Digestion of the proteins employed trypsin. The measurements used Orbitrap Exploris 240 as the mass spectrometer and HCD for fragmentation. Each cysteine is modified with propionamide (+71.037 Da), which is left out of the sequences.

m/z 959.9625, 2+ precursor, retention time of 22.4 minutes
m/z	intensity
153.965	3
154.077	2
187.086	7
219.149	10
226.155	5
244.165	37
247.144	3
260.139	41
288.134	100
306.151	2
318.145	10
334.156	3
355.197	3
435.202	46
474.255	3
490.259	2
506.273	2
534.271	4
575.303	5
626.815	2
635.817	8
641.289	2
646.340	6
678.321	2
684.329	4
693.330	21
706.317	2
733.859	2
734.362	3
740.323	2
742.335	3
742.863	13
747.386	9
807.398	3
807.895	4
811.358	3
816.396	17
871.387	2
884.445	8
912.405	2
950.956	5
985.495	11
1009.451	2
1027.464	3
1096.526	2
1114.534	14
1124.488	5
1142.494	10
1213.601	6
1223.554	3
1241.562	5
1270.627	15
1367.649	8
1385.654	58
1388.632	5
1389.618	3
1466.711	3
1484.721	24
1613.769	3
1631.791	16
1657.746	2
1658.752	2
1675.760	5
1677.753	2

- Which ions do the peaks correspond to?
  - 288.134: b(2)+
- 1385.654: y(13)+
- 435.202: b(3)+
- 260.139: a(2)+
- 244.165: y(2)+
- 1484.721: y(14)+
- 693.330: y(13)++
- 816.396: y(15)++
- 1631.791: y(15)+
- 1270.627: y(12)+
- 1114.534: y(10)+
- 742.863: y(14)++
- 985.495: y(9)+
- 219.149: int. FV-CO
- 747.386: y(7)+
- 635.817: y(12)++
- 884.445: y(8)+
- 1367.649: y(13)-H2O+
- 1213.601: y(11)+
- 646.340: y(6)+
- 575.303: y(5)+
- 950.956: p-H2O++
- 1675.760: b(15)+
- 226.155: y(2)-H2O+
- 534.271: b(4)+
- 807.895: y(15)-H2O++ isotope
- 684.329: y(13)-H2O++
- 474.255: y(4)+
- 1613.769: y(15)-H2O+
- 355.197: y(3)-H2O+
- 334.156: int. WF
- 807.398: y(15)-H2O++
- 247.144: int. FV
- 1466.711: y(14)-H2O+
- 734.362: y(14)-H2O++ isotope
- 706.317: b(6)+
- 1658.752: b(15)-H2O+ isotope
- 1657.746: b(15)-H2O+
- 1096.526: y(10)-H2O+
- 733.859: y(14)-H2O++
- 506.273: a(4)+
- 678.321: a(6)+
- 626.815: y(12)-H2O++

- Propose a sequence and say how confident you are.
  1. TWFVDGVETHTATTEPK (prob. 0.99)

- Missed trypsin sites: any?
  Zero missed sites.

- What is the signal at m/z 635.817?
  The ion at m/z 635.817 is y(12)++, corresponding to the last 12 residues (GVETHTATTEPK), charge 2+.

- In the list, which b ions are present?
  b2, b3, b4, b6 and b15.